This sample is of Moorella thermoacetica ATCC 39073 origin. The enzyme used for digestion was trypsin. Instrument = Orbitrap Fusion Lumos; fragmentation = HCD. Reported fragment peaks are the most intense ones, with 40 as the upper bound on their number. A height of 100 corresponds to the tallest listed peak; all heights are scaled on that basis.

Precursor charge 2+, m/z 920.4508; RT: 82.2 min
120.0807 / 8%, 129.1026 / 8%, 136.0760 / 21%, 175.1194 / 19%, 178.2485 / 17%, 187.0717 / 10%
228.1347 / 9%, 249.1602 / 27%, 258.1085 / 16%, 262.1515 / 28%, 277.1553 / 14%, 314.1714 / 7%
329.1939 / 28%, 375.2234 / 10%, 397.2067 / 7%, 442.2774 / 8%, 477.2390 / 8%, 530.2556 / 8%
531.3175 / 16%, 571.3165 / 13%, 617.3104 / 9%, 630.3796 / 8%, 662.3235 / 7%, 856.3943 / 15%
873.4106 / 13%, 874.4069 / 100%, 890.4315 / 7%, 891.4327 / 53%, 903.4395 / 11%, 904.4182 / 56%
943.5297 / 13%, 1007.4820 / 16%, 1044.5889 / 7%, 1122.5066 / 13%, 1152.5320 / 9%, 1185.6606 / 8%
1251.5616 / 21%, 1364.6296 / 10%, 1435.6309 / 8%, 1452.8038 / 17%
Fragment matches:
  329.1939 y3
  249.1602 a2
  136.0760 Y immonium
  1251.5616 b11-H2O
  175.1194 y1
  1007.4820 y9
  277.1553 b2
  571.3165 y5
  477.2390 b4
  442.2774 y4
  397.2067 internal EIPG
  314.1714 internal LEA
  890.4315 b8
Interpretation: YLEALENGTYDEIPGR (90%)
Monoisotopic mass: 1838.8687 Da
Intensity explained: 29%
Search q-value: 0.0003
Order taken from the database: Y1-L2, E3-A4, L5-N7, T9-D11, P14-G15